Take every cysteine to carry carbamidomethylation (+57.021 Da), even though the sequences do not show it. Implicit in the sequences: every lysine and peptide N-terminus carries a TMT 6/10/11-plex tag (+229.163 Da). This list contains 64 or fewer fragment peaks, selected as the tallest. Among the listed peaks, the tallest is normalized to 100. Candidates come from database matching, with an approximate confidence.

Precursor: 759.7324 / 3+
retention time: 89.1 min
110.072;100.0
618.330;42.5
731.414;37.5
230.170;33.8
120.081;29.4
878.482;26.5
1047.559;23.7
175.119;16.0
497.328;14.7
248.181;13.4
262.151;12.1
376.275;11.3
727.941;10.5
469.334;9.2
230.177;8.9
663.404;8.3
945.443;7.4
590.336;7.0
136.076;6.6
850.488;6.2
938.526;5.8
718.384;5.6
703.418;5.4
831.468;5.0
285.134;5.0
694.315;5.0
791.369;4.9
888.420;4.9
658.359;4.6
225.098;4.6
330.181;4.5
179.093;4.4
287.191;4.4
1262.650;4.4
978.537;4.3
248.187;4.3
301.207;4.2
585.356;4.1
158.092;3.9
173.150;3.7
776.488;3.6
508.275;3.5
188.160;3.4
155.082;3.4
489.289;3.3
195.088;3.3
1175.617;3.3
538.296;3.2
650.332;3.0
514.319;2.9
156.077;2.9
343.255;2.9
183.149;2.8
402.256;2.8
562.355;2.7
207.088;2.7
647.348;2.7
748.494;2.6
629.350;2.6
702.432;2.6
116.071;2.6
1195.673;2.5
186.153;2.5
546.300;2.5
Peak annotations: 110.072 is imm(H), 618.330 is b4+, 731.414 is b5+, 230.170 is intact tag, 120.081 is imm(F), 878.482 is b6+, 1047.559 is y10+, 175.119 is y1+, 590.336 is a4+, 850.488 is a6+, 718.384 is y7+, 703.418 is a5+, 831.468 is y8+, 285.134 is internal-FH, 225.098 is internal-HS, 330.181 is internal-S(-18.01)FL, 1262.650 is y12+, 978.537 is y9+, 301.207 is b1+, 158.092 is y1-NH3+, 508.275 is b7++, 489.289 is b3+, 1175.617 is y11+, 650.332 is b10++, 402.256 is b2+, 207.088 is internal-HS-H2O, 647.348 is y6+, 546.300 is y5+
ID: ATSEIFHSQS(-18.01)FLATGSNLR
P(correct): 90%
Formula: C98[13C]4H158N27[15N]O31; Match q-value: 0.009; Source protein: Septin-10 (SEPTIN10, Q9P0V9); Taxon: Homo sapiens; Stretches of unproven order: G15-L18

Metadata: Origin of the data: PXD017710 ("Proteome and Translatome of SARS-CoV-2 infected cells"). Derived from Homo sapiens. Conditions of this sample: run type: fraction series; material: cells; fraction: 8. Digested with trypsin. Instrument: Q Exactive HF; fragmentation: HCD.